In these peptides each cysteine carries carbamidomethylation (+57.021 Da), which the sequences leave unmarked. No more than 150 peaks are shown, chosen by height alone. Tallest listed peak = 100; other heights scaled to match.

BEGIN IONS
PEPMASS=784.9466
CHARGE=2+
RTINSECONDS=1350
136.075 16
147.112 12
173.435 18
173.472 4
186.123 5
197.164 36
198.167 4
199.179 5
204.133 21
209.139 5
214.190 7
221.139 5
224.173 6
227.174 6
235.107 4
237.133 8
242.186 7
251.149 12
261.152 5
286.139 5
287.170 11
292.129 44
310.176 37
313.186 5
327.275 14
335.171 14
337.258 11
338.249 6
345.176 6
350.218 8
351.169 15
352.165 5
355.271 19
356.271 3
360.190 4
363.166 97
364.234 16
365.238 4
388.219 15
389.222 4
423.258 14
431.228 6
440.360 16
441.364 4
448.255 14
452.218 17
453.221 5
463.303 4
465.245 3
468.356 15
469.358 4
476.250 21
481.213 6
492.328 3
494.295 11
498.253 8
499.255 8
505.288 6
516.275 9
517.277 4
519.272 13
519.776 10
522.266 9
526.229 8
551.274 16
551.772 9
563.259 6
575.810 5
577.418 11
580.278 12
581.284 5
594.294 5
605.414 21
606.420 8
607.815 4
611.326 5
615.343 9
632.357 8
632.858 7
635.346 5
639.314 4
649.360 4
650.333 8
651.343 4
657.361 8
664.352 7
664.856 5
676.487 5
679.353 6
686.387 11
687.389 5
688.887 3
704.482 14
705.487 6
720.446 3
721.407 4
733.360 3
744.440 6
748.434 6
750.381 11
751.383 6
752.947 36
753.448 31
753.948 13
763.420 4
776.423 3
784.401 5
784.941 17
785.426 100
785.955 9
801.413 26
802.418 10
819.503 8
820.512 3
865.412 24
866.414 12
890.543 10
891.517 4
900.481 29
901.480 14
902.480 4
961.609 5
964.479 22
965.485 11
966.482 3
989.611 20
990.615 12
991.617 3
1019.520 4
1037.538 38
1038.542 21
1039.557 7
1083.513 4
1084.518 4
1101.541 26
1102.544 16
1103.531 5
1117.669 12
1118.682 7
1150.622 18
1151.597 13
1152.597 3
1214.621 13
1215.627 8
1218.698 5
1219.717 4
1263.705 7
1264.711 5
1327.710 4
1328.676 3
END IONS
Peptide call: KIILHVDAVQTM(+15.99)GK - 0.99
Molecular formula: C69H121N19O20S | Theoretical neutral mass: 1567.8756 Da | Error: +1.9 ppm | Cleavages seen: 12 of 13 | Protein's organism: Fusobacterium nucleatum | Observed mass: 1567.879 Da | Order not fixed by the main ion series: K1-I2
Annotated peaks: y1 147.11 | y2 204.13 | y3 351.17 | y4 452.22 | y5 580.28 | y6 679.35 | y7 750.38 | y8 865.41 | y9 964.48 | y10 1101.54 | y10(2+) 551.27 | y11 1214.62 | y11(2+) 607.82 | y12 1327.71 | y12(2+) 664.35 | b2 242.19 | b3 355.27 | b4 468.36 | b5 605.41 | b6 704.48 | b7 819.50 | b8 890.54 | b9 989.61 | b10 1117.67 | b11 1218.70 | y2-H2O 186.12 | y3-CH4SO 287.17 | y4-CH4SO 388.22 | y5-CH4SO 516.28 | y5-NH3 563.26 | y6-CH4SO 615.34 | y7-CH4SO 686.39 | y7-NH3 733.36 | y8-CH4SO 801.41 | y9-CH4SO 900.48 | y10-CH4SO 1037.54 | y10-H2O 1083.51 | y10-CH4SO(2+) 519.27 | y11-CH4SO 1150.62 | y12-CH4SO 1263.71 | y12-CH4SO(2+) 632.36 | b2-H2O 224.17 | b3-H2O 337.26 | b3-NH3 338.25 | a2 214.19 | a3 327.28 | a4 440.36 | a5 577.42 | a6 676.49 | prec-CH4SO(2+) 752.95 | prec-NH3(2+) 776.42 | prec(2+) 784.94 | VDA internal 286.14 | LHV internal 350.22 | HVD internal 352.17 | ILH internal 364.23 | ILHV internal 463.30 | LHVD internal 465.25 | b3+i 356.27 | ILH internal+i 365.24 | y4-CH4SO+i 389.22 | a4+i 441.36 | y4+i 453.22 | b4+i 469.36 | y5-CH4SO+i 517.28 | y10-CH4SO(2+)+i 519.78 | y10(2+)+i 551.77 | y5+i 581.28 | b5+i 606.42 | y12-CH4SO(2+)+i 632.86 | y12(2+)+i 664.86 | y7-CH4SO+i 687.39 | b6+i 705.49 | y7+i 751.38 | prec-CH4SO(2+)+i 753.45 | prec-CH4SO(2+)+2i 753.95 | y8-CH4SO+i 802.42 | b7+i 820.51 | y8+i 866.41 | y9-CH4SO+i 901.48 | y9-CH4SO+2i 902.48 | y9+i 965.49 | y9+2i 966.48 | b9+i 990.62 | b9+2i 991.62 | y10-CH4SO+i 1038.54 | y10-H2O+i 1084.52 | y10+i 1102.54 | y11+i 1215.63 | y12-CH4SO+i 1264.71

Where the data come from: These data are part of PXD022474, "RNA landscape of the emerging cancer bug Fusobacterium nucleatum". The sample material stems from Fusobacterium nucleatum subsp. nucleatum ATCC 23726. Digestion enzyme: trypsin. These are HCD spectra acquired on Orbitrap Fusion.